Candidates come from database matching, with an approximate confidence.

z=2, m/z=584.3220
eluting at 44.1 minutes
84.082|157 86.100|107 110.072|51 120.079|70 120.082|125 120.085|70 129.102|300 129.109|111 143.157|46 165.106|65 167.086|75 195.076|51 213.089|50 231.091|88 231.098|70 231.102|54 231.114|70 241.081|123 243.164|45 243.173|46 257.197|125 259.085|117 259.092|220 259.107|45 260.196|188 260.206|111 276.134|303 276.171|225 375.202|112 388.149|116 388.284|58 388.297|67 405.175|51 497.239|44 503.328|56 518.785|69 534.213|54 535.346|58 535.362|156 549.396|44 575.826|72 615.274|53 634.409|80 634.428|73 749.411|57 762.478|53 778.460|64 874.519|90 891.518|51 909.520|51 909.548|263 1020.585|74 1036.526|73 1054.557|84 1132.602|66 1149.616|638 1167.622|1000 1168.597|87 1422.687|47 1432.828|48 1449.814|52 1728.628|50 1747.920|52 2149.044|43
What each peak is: Imm-K-NH3 = 84.082, Imm-F = 120.082, a2 = 231.098, b2-H2O = 241.081, y2-NH3 = 243.173, b2 = 259.092, y2 = 260.196, internal FQV = 375.202, b3-H2O = 388.149, y3 = 388.297, internal EFQ = 405.175, b8++ = 518.785, b4 = 534.213, y4 = 535.362, b5-H2O = 615.274, y5 = 634.428, y6 = 762.478, y7 = 909.548, y8-H2O = 1020.585, b8 = 1036.526
Rank 1: EEFQVFKKL 0.99
Modifications: none
Calculated monoisotopic mass: 1166.6336 Da
Precursor error: -3.5 ppm
Backbone bonds with an ion: 7 of 8
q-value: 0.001
Source protein: Transcription termination factor 4, mitochondrial (MTERF4, Q7Z6M4)
Location: 311-319
Species: Homo sapiens

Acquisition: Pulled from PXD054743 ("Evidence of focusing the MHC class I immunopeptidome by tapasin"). Derived from Homo sapiens. Conditions of this sample: strain: LCL 721.220; material: B-lymphoblast cell line; genotype: HLA-B*44:02 with tapasin; extract: MHC class I immunoaffinity purified peptides, acid eluted; fraction: 2. No protease digestion was performed before the peptides were measured. The mass spectrometer was TripleTOF 5600.